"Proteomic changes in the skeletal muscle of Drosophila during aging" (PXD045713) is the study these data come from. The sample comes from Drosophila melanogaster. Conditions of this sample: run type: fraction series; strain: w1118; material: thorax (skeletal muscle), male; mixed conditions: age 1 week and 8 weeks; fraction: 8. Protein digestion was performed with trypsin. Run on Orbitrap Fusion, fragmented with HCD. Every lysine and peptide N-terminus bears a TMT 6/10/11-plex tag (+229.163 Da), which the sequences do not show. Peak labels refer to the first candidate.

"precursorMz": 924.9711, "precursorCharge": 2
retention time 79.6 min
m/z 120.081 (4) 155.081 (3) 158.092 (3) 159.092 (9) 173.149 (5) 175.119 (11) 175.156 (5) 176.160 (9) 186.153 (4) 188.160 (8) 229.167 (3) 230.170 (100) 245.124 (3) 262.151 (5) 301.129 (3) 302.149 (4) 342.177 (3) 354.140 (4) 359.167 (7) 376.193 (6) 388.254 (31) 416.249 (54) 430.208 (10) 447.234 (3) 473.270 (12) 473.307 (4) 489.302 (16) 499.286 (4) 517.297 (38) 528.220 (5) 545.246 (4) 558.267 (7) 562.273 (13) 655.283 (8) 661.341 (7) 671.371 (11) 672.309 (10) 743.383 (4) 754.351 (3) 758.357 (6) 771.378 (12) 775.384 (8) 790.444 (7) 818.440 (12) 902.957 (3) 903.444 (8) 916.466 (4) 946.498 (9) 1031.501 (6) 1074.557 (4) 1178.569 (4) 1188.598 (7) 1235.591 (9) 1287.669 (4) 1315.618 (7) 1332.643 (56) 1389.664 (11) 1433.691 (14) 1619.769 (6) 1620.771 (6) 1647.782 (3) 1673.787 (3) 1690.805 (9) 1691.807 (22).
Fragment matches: 175.119: y1 +R, 262.151: y2 +S, 376.193: y3 +N, 562.273: y4 +W, 661.341: y5 +V, 775.384: y6 +N, 903.444: y7 +Q, 1031.501: y8 +Q, 1178.569: y9 +F, 1235.591: y10 +G, 1332.643: y11 +P, 1433.691: y12 +T, 416.249: b1 +W, 517.297: b2 +T, 671.371: b4 +PG, 818.440: b5 +F, 946.498: b6 +Q, 1074.557: b7 +Q, 1188.598: b8 +N, 1287.669: b9 +V, 158.092: y1-NH3, 245.124: y2-NH3, 359.167: y3-NH3, 545.246: y4-NH3, 758.357: y6-NH3, 1315.618: y11-NH3, 499.286: b2-H2O, 388.254: a1, 489.302: a2, 790.444: a5, 155.081: int(PG), 301.129: int(WN), 302.149: int(PGF), 342.177: int(QNV), 430.208: int(PGFQ), 558.267: int(PGFQQ), 672.309: int(PGFQQN), 120.081: immonium F, 159.092: immonium W, 230.170: cleaved tag
Top candidate: WTPGFQQNVWNSR
How sure: 0.99
Mods: only the fixed ones; Elemental formula: C82[13C]4H122N23[15N]O22; Error: +0.3 ppm; Bond coverage: 12 of 12; Neutral mass: 1847.928 Da